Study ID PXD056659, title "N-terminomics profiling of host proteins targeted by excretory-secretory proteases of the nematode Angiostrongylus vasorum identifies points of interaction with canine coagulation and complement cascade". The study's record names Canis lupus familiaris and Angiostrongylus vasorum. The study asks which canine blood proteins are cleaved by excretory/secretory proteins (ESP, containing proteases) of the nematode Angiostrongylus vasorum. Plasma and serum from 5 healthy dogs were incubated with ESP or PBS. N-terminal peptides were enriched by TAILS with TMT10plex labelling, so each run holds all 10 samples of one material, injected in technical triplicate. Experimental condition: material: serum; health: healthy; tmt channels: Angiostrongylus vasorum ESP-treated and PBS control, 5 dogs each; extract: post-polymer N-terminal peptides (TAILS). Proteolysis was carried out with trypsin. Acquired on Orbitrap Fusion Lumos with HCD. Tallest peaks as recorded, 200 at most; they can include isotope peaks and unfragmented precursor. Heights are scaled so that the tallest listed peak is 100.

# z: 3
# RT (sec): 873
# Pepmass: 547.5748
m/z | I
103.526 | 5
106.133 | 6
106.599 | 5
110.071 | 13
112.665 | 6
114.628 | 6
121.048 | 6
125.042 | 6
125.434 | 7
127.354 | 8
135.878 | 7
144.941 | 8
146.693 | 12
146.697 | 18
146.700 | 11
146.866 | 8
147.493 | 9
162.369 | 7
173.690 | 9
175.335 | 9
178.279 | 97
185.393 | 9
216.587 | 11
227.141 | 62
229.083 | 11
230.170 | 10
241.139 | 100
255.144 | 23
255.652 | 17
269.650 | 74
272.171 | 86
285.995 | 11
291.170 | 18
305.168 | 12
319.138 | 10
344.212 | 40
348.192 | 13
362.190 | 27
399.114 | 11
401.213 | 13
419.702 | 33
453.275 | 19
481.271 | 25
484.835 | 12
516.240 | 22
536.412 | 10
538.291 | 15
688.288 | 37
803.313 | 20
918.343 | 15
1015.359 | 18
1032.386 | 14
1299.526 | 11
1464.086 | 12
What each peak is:
272.171  y2+
401.213  y3+
516.240  y4+
688.288  y6+
803.313  y7+
918.343  y8+
1032.386  y9+
344.212  b1+
481.271  b2+
241.139  b2++
538.291  b3+
269.650  b3++
305.168  b4++
362.190  b5++
419.702  b6++
255.144  y2-NH3+
1015.359  y9-NH3+
453.275  a2+
110.071  imm(H)
230.170  tag ion
ID: [TMT6plex]-NHGANDDGDDEPR (firm, 99%)
Calculated monoisotopic mass: 1639.7025 Da
Precursor error: +0.0 ppm
Matched intensity: 57%
Backbone bonds with an ion: 10 of 12
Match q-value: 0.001
Measured neutral mass: 1639.703 Da
Residues whose order the peaks leave open: G8-D9, P12-R13